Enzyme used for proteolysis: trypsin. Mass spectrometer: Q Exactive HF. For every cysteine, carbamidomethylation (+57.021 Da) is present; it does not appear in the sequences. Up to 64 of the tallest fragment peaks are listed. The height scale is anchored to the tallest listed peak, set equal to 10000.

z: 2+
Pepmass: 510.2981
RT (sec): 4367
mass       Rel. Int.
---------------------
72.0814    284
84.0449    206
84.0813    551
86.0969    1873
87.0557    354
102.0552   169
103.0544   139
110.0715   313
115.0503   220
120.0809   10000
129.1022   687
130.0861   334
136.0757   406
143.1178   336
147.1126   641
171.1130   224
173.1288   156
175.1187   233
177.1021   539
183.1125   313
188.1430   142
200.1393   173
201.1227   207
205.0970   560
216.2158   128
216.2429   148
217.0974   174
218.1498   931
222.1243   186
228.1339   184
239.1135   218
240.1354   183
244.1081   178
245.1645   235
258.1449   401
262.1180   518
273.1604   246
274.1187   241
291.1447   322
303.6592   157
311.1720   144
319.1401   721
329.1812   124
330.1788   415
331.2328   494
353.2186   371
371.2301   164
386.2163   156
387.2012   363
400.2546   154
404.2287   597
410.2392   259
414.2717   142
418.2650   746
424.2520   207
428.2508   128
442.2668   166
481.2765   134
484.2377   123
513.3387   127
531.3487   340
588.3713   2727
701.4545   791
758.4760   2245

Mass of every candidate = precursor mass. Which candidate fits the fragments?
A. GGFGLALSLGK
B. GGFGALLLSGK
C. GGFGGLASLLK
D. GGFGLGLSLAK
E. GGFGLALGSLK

Answer: D (GGFGLGLSLAK).

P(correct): 99%
Ion assignments:
y1	147.11
y2	218.15
y3	331.23
y4	418.27
y5	531.35
y6	588.37
y7	701.45
y8	758.48
b2	115.05
b3	262.12
b4	319.14
y1-H2O	129.10
y1-NH3	130.09
y2-H2O	200.14
y2-NH3	201.12
y4-H2O	400.25
y5-H2O	513.34
y8-NH3 2+	371.23
b3-H2O	244.11
a2	87.06
a4	291.14
internal GL-CO	143.12
internal GL	171.11
internal GF-CO	177.10
internal GF	205.10
internal GLG	228.13
internal GLS-H2O	240.14
internal GLS	258.14
Imm-K-NH3	84.08
Imm-L/I	86.10
Imm-F	120.08